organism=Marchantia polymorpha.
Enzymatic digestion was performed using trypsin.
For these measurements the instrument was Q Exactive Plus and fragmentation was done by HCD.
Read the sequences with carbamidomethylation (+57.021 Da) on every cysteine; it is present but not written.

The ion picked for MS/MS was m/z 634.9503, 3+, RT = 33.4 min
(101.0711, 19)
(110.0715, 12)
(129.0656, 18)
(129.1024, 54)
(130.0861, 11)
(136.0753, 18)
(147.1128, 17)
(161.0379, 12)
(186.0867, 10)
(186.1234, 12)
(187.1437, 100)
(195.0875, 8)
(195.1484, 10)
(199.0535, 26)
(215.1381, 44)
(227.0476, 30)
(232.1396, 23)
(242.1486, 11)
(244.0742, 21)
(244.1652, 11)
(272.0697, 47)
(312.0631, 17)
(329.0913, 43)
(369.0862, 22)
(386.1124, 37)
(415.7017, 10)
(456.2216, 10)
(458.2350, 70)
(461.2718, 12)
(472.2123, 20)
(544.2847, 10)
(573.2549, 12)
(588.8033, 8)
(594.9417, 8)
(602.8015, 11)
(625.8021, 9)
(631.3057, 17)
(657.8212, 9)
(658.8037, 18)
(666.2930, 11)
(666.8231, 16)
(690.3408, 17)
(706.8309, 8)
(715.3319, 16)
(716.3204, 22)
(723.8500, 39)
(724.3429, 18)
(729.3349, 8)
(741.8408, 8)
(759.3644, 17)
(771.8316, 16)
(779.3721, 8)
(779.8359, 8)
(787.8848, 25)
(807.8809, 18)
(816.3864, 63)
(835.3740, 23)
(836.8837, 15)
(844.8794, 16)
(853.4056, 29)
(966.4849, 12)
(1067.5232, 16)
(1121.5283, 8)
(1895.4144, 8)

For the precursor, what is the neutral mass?
That works out to 1901.829 Da: (m/z − 1.00728) × 3.

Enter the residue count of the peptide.
18 residues in total.

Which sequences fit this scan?
CQ[-17.0265]GGANAGHTIYNDEGKK - 0.90

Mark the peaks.
int. GA-CO 101.0711; imm H 110.0715; int. GA 129.0656; y1-H2O 129.1024; y1-NH3 130.0861; imm Y 136.0753; y1 147.1128; int. AN 186.0867; int. GK 186.1234; int. TI-CO 187.1437; int. GH 195.0875; int. TI 215.1381; a2 244.0742; b2 272.0697; b3-NH3 312.0631; b3 329.0913; b4-NH3 369.0862; b4 386.1124; y4 461.2718; y10^2 602.8015; y11^2 631.3057; y12-H2O^2 657.8212; y12^2 666.8231; y6 690.3408; y13-NH3^2 715.3319; y13^2 723.8500; y14^2 759.3644; y15-NH3^2 779.3721; y15^2 787.8848; y16-NH3^2 807.8809; y16^2 816.3864; y7 853.4056; y8 966.4849; y9 1067.5232

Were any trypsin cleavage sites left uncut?
1 altogether: after K17.

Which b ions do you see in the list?
b2, b3 and b4.